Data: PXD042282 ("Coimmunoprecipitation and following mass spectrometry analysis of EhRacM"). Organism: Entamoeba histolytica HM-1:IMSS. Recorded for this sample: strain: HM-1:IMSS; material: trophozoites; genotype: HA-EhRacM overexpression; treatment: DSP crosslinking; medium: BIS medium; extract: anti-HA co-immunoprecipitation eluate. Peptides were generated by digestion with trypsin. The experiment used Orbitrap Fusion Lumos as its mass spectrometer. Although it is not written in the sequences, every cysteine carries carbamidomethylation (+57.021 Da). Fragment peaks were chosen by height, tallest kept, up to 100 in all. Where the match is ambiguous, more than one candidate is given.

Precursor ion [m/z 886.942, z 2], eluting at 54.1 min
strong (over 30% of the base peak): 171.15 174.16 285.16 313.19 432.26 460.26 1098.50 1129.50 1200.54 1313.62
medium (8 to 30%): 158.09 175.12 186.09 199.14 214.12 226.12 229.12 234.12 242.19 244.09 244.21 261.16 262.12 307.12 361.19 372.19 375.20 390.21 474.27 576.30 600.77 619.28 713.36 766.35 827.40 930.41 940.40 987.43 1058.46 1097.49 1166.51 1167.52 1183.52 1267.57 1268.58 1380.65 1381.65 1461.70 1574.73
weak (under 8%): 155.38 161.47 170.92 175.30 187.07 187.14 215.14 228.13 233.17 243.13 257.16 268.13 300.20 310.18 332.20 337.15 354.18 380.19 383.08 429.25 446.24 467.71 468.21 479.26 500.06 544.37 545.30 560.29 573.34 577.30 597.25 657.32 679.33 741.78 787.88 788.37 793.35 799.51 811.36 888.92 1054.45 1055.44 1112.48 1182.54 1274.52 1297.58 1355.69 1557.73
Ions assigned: y2 at 261.16 | y5 at 576.30 | y6 at 713.36 | y7 at 827.40 | y8 at 987.43 | y9 at 1058.46 | y10 at 1129.50 | y11 at 1200.54 | y11²⁺ at 600.77 | y12 at 1313.62 | y12²⁺ at 657.32 | y14 at 1574.73 | y14²⁺ at 787.88 | b2 at 199.14 | b3 at 313.19 | b4 at 460.26 | b5 at 573.34 | y3-H2O at 372.19 | y10-NH3 at 1112.48 | y11-H2O at 1182.54 | y11-NH3 at 1183.52 | y14-NH3 at 1557.73 | b12-NH3 at 1267.57 | a2 at 171.15 | a4 at 432.26 | int(VN) at 214.12 | int(VE) at 229.12 | int(NF-CO) at 234.12 | int(EN) at 244.09 | int(NF) at 262.12 | int(FIA) at 332.20 | int(VNF) at 361.19 | int(NFI) at 375.20 | int(NFIA) at 446.24 | int(VNFI) at 474.27 | y14²⁺ M+1 at 788.37
Potential peptides:
- VVNFIAAACNHSVENK [99%]
PTMs: only the fixed ones | Chemical formula: C76H121N23O24S | Bond coverage: 11 of 15 | Source protein: Uncharacterized protein (EHI_068510, C4LU42) | Protein positions: 691-706 | Protein's organism: Entamoeba histolytica | Observed mass: 1771.869 Da